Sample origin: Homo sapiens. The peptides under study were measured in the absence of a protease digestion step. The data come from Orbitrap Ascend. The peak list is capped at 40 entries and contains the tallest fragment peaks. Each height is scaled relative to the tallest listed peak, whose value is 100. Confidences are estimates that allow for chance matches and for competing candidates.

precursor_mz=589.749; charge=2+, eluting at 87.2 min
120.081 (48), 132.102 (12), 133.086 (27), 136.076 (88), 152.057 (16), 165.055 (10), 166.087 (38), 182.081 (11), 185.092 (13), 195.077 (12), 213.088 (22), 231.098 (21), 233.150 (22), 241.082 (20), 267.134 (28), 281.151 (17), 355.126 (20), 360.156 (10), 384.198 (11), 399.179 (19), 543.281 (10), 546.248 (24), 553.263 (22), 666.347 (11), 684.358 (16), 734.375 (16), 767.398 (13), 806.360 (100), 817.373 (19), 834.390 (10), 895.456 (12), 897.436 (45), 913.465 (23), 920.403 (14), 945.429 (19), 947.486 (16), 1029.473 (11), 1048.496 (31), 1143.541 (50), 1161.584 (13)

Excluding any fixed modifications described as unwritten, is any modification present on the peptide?
None to report.

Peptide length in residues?
The peptide has 9 residues.

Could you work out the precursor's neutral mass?
1177.483 Da = 2 × (m/z − 1.00728).

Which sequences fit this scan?
EENPYFHGW
Estimated confidence: confident

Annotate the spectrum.
y3 399.179
y4 546.248
y6 806.360
y7 920.403
b2-H2O 241.082
b3-H2O 355.126
a2 231.098
F immonium 120.081
Y immonium 136.076

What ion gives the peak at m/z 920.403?
The peak at m/z 920.403 is y7: the last 7 residues (NPYFHGW), charge 1+.

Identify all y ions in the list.
y3, y4, y6 and y7.

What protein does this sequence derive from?
Heart- and neural crest derivatives-expressed protein 2 (HAND2, P61296), residues 38 to 46.